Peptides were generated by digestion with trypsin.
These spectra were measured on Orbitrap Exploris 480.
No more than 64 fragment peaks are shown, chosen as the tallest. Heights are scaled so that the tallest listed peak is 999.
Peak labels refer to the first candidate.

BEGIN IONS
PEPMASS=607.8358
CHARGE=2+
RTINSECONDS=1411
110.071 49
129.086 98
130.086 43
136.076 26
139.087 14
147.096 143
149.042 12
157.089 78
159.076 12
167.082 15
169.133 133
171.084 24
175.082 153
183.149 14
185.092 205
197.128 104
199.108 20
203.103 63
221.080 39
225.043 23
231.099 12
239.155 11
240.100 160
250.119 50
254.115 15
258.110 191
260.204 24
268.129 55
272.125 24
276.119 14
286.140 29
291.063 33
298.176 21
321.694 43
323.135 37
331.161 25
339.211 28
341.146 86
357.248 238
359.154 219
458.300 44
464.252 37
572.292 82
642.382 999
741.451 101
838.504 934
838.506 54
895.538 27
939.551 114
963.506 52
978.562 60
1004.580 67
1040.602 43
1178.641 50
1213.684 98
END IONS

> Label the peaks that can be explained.
  357.25 y3 +PLK
  458.30 y4 +T
  642.38 y6 +PS
  321.69 y6++
  741.45 y7 +V
  838.50 y8 +P
  939.55 y9 +T
  1040.60 y10 +T
  276.12 b3 +SST
  130.09 y1-NH3
  258.11 b3-H2O
  359.15 b4-H2O
  167.08 internal-PS-H2O
  169.13 internal-PV-CO
  185.09 internal-PS
  197.13 internal-PV
  199.11 internal-TP
  203.10 internal-TT
  268.13 internal-PST-H2O
  286.14 internal-PST
  298.18 internal-TPV

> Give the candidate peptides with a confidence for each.
SSTTPVPSTPLK
Confidence in the match: 0.99
Alternative assignments: none

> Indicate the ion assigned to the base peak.
The identity of the m/z 642.382 peak is y6: the last 6 residues (PSTPLK), charge 1+.

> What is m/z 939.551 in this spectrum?
That peak, m/z 939.551, is y9: the last 9 residues (TPVPSTPLK), charge 1+.

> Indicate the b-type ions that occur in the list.
b3.